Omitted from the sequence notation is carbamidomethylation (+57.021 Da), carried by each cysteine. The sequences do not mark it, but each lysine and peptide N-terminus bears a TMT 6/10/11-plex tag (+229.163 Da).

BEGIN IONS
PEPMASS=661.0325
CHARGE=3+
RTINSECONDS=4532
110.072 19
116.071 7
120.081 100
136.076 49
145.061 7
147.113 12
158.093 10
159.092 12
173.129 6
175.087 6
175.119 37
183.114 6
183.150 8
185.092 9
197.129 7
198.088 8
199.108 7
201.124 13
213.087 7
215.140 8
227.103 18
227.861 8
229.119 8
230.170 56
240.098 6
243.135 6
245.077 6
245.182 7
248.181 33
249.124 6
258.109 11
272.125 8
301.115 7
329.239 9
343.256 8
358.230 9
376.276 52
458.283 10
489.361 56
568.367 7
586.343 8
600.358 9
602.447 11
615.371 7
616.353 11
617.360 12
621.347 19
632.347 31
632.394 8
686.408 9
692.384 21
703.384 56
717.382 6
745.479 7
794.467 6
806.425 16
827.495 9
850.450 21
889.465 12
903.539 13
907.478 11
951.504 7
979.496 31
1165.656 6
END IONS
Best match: TATEAFEVGDEIIK
Match confidence: 0.99
Modifications: only the fixed ones; Elemental formula: C83[13C]8H147N17[15N]2O29; Bonds covered: 8 of 13; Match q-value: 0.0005; Source protein: Transcription initiation factor TFIID subunit 2 (Taf2, Q24325); Protein's organism: Drosophila melanogaster; Neutral mass: 1980.076 Da; Order taken from the database: T1-E4, G9-E11
Explained peaks: 120.081 -> imm(F); 230.170 -> intact tag; 245.182 -> y2(2+); 272.125 -> int. VGD; 376.276 -> y1; 489.361 -> y2; 602.447 -> y3; 632.347 -> b4; 703.384 -> b5; 850.450 -> b6; 903.539 -> y6; 951.504 -> a7; 979.496 -> b7

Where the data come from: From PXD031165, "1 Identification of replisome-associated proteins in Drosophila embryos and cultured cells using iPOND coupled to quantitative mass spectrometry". The sample derives from Drosophila melanogaster. Recorded for this sample: extract: iPOND streptavidin pull-down of EdU-labelled nascent chromatin; multiplexed conditions: EdU pulse and thymidine chase replicates. Protease used: trypsin. Fragmented using HCD.